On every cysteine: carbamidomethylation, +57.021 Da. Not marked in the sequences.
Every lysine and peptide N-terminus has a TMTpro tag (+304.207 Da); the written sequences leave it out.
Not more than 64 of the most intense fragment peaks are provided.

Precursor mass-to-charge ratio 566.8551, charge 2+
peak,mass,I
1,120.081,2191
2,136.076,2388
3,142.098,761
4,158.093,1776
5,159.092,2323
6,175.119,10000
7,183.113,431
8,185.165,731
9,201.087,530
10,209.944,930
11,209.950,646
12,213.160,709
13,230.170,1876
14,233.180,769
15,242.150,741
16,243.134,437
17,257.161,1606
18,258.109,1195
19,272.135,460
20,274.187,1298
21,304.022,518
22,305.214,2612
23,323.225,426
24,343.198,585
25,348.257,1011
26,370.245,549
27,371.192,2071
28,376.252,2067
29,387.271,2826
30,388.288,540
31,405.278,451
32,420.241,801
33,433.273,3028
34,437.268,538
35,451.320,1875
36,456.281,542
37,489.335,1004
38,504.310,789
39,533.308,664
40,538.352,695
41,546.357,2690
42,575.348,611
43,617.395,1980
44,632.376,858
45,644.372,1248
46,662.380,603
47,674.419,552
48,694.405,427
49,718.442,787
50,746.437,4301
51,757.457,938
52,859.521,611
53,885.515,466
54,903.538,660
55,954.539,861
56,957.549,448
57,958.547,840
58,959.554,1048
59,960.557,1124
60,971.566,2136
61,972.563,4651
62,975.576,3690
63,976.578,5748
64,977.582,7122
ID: ALGAEIVR
Reliability: 99%
PTMs: only the fixed ones
Molecular formula: C44[13C]7H90N12[15N]2O14
Precursor mass error: +1.8 ppm
Intensity explained: 41%
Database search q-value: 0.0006
From protein: Cystathionine beta-synthase (Cbs, P32232)
Annotation:
mz,ion
175.119,y1
746.437,b5
387.271,y3
546.357,b3
305.214,whole tag
371.192,int LGAE
376.252,b1
617.395,b4
158.093,y1-NH3
257.161,y2-NH3
274.187,y2
644.372,y6
258.109,int GAE
348.257,a1
489.335,b2
757.457,y7
718.442,a5
242.150,int LGA
859.521,b6
370.245,y3-NH3

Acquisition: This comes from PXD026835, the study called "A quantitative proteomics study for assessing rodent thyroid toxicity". The sample comes from Rattus norvegicus. Sample conditions: strain: Wistar (RjHan:WI), male; material: liver; fraction: 1. Digestion protease: trypsin. Acquisition details: instrument Q Exactive HF, fragmentation HCD.